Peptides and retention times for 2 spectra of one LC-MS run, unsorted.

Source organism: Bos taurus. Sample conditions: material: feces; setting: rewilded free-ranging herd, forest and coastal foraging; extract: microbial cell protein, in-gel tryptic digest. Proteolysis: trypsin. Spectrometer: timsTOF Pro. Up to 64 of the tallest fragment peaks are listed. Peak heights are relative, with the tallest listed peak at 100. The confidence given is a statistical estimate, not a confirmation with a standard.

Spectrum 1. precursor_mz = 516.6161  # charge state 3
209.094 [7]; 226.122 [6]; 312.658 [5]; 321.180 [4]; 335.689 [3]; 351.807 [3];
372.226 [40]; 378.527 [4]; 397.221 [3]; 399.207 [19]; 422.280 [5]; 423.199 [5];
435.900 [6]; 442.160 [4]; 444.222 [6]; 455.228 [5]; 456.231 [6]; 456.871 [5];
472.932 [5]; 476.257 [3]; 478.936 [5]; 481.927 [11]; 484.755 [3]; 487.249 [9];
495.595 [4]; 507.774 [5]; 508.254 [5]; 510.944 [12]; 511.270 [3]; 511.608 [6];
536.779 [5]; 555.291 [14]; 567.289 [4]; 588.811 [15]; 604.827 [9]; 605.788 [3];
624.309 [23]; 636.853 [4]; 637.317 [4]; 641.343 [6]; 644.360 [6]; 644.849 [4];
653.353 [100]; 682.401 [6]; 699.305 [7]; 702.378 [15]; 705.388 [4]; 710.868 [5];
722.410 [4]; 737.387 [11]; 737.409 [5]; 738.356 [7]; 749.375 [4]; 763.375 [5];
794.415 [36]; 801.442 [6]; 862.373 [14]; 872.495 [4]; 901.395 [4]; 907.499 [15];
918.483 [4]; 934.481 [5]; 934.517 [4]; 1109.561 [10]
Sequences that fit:
1) NKPVW[+15.9949]IGLHDPQK 90%
Ions assigned: 226.122: b2-NH3, 312.658: y5 2+, 321.180: b5 2+, 372.226: y3, 397.221: b7-H2O 2+, 423.199: int GLHD, 435.900: y11 3+, 487.249: y4, 510.944: prec-NH3 3+, 555.291: y9 2+, 588.811: b10 2+, 604.827: y10 2+, 624.309: y5, 641.343: b5, 644.849: y11-NH3 2+, 653.353: y11 2+, 737.387: y6, 737.409: b6-NH3, 794.415: y7, 907.499: y8, 1109.561: y9
Eluted at 22.8 min

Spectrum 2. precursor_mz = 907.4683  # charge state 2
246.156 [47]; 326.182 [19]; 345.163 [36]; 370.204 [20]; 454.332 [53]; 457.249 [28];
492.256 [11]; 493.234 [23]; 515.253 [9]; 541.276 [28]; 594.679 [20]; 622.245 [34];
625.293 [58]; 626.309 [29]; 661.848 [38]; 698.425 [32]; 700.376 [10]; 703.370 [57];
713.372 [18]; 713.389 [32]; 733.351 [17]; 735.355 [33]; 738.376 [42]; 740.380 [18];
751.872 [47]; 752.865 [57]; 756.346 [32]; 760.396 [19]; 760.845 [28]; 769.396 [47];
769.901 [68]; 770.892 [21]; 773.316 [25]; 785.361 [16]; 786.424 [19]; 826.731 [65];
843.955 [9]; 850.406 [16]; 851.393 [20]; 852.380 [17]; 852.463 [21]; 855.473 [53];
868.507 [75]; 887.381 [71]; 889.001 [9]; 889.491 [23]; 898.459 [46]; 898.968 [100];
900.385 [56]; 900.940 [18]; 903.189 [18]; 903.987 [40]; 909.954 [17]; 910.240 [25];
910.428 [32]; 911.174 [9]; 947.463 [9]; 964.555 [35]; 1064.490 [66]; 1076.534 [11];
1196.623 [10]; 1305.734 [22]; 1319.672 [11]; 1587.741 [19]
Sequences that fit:
1) LYNTKDDLLLYTN[+0.9840]AR 98%
Ions assigned: 246.156: y2, 625.293: y5, 661.848: y11 2+, 703.370: y12-H2O 2+, 735.355: b6, 738.376: y6, 760.396: y13-H2O 2+, 769.396: y13 2+, 769.901: y13 2+ iso1, 898.459: prec-H2O 2+, 898.968: prec-NH3 2+, 964.555: y8
Eluted at 44.6 min